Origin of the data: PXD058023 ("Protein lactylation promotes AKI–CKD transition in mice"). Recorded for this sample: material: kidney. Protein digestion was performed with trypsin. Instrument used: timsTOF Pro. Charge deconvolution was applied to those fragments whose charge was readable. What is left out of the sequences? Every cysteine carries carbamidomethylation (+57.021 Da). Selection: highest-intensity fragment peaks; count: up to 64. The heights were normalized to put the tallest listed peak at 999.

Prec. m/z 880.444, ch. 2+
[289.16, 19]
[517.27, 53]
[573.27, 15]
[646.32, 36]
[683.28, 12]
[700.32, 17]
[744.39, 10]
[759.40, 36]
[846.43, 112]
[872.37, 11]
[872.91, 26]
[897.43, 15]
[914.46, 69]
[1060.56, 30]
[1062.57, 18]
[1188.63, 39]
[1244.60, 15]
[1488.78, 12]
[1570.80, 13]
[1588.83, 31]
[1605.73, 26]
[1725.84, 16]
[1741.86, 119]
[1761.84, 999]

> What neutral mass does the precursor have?
Multiplying (m/z − 1.00728) by 2 gives a neutral mass of 1758.873 Da.

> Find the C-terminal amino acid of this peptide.
R = arginine.

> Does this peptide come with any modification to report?
Modified: yes (hydroxyisobutyrylation on K8).

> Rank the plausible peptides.
GNTEGLQK(+86.04)SLEDLNR, probability 90%

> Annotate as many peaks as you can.
- 289.16: y2
- 517.27: y4
- 646.32: y5
- 700.32: b7
- 744.39: y12(2+)
- 759.40: y6
- 846.43: y7
- 897.43: b8-NH3
- 914.46: b8
- 1060.56: y8
- 1188.63: y9
- 1570.80: y13-H2O
- 1588.83: y13

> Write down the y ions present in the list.
y2, y4, y5, y6, y7, y8, y9, y12 and y13.

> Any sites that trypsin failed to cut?
Count: 0.

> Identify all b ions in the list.
b7 and b8.

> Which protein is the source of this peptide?
Apolipoprotein A-IV (Apoa4, P06728), residues 280 to 294.